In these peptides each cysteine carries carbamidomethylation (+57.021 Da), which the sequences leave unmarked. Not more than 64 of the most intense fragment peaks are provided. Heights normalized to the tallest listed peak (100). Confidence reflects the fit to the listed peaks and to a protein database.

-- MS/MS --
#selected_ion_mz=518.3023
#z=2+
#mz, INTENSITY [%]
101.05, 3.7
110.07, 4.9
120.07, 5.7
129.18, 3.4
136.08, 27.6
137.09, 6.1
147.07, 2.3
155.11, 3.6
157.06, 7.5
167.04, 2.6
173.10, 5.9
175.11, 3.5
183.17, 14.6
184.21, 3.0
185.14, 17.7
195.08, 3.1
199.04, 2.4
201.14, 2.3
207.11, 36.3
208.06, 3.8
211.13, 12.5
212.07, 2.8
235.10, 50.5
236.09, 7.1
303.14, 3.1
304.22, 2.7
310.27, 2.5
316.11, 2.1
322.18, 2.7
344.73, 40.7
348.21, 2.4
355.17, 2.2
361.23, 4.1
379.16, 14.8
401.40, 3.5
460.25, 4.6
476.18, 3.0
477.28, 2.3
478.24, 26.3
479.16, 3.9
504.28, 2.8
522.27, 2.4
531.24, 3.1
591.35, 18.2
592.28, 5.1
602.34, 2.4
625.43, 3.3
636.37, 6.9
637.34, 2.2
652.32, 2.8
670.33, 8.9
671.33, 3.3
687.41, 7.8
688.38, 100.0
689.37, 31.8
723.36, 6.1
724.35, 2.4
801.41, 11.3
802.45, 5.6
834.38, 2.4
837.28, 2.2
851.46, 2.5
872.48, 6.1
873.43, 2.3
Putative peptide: YALPLVGHR[Label:13C(6)15N(4)] [0.99]
PTMs: a heavy SILAC label on R9
Mass error: -0.0 ppm
Share of listed intensity explained: 68%
Cleavages seen: 8 of 8
Protein: Protein disulfide-isomerase A4 (PDIA4, P13667)
Taxon: Homo sapiens
Observed mass: 1034.590 Da
Stretches of unproven order: none
Labelled peaks: 110.07 -> immonium H; 167.04 -> y_1-H2O+; 185.14 -> y_1+; 207.11 -> a_2+; 235.10 -> b_2+; 322.18 -> y_2+; 344.73 -> y_6++; 348.21 -> b_3+; 361.23 -> y_3-H2O+; 379.16 -> y_3+; 460.25 -> y_4-H2O+; 478.24 -> y_4+; 479.16 -> y_4+ M+1; 591.35 -> y_5+; 592.28 -> y_5+ M+1; 670.33 -> y_6-H2O+; 688.38 -> y_6+; 689.37 -> y_6+ M+1; 801.41 -> y_7+; 802.45 -> y_7+ M+1; 851.46 -> b_8+; 872.48 -> y_8+; 873.43 -> y_8+ M+1

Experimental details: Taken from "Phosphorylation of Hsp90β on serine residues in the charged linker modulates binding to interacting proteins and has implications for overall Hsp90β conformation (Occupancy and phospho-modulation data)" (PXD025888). Species of origin: Homo sapiens. Acquisition instrument: Orbitrap Fusion. Fragment masses are of low resolution, good to about 0.5 m/z.